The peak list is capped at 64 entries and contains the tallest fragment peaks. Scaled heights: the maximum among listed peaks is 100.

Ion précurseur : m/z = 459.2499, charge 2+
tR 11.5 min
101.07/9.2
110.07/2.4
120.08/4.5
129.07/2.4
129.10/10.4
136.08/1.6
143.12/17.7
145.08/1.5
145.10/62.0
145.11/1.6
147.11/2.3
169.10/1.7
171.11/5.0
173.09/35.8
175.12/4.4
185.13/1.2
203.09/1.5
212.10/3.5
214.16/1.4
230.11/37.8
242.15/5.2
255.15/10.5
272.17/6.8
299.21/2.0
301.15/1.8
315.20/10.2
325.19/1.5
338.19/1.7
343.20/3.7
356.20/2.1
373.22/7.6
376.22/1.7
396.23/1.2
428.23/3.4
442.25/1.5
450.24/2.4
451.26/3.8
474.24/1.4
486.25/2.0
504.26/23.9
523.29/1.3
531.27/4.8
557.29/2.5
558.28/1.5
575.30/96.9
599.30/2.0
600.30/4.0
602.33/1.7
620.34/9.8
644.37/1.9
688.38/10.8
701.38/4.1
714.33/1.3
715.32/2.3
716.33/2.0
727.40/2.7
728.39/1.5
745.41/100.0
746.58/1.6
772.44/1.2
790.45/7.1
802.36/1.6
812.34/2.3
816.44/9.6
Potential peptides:
  TAGIAMTPR | secure, 99%
Modified residues: none
Mass error: +5.7 ppm
Intensity explained: 83%
Backbone bonds with an ion: 8 of 8
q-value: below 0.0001
Species: Acididesulfobacillus acetoxydans
Measured neutral mass: 916.485 Da
Stretches of unproven order: none
Assignments: y1 = 175.12; y2 = 272.17; y3 = 373.22; y4 = 504.26; y5 = 575.30; y6 = 688.38; y7 = 745.41; y8 = 816.44; b2 = 173.09; b3 = 230.11; b4 = 343.20; y2-NH3 = 255.15; y3-NH3 = 356.20; y4-H2O = 486.25; y5-H2O = 557.29; y7-H2O = 727.40; y7-NH3 = 728.39; b3-H2O = 212.10; b4-H2O = 325.19; b5-H2O = 396.23; a2 = 145.10; a4 = 315.20; p-H2O++ = 450.24; internal-AG-CO = 101.07; internal-AG = 129.07; internal-GI-CO = 143.12; internal-GI = 171.11; internal-IA = 185.13; internal-AM = 203.09; internal-AGI = 242.15
Probably co-isolated: KGLPFTQK (2+), giving y1 = 147.11; b3 = 299.21; y3 = 376.22; y4 = 523.29; y5 = 620.34; b7 = 772.44; y7 = 790.45

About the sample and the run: Organism(s): Acididesulfobacillus acetoxydans. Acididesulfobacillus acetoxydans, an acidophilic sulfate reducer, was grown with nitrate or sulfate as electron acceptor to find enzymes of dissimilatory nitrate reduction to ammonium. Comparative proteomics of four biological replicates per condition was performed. Sample conditions: strain: DSM 29876; material: cells; medium: anoxic basal medium with glycerol and yeast extract; time: mid-exponential phase; treatment: nitrate as electron acceptor (20 mM nitrate). Enzymatic digestion was performed using trypsin. The peptide ions were fragmented by HCD; the mass spectrometer was Orbitrap Exploris 480.